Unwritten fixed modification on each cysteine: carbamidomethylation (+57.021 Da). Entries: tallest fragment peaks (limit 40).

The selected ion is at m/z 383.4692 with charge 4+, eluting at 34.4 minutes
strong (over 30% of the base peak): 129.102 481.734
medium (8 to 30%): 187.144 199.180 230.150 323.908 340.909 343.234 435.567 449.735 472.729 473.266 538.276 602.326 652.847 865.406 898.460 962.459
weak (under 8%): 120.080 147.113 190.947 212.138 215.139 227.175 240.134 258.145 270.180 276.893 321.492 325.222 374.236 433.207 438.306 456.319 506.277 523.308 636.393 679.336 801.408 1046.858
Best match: ILTKLPGEM(ox)EKQK (99%)
PTMs: oxidation on M9 | Calculated monoisotopic mass: 1529.8487 Da | Mass error: -0.7 ppm | Matched intensity: 85% | Protein match: Lysophospholipase-like protein 1 (LYPLAL1, Q5VWZ2) | Position in protein: 225-237 | Taxon: Homo sapiens | Measured neutral mass: 1529.848 Da | Order taken from the database: G7-Q12
Peak annotations:
ion	m/z
y8++	481.734
y1-H2O	129.102
TK internal	230.150
y8	962.459
y9++	538.276
y8-CH4SO++	449.735
LTK internal	343.234
a2	199.180
y7	865.406
y11+++	435.567
LT-CO internal	187.144
y10++	602.326
y11++	652.847
y12+++	473.266
y8-H2O++	472.729
y8-CH4SO	898.460
LTK-H2O internal	325.222
y7++	433.207
b4	456.319
y7-CH4SO	801.408
y8+++	321.492
y9-CH4SO++	506.277
LT internal	215.139
b4-H2O	438.306
y1	147.113
b2	227.175
TK-H2O internal	212.138
y2-NH3	258.145

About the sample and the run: Sample: Homo sapiens. Fragmentation: HCD.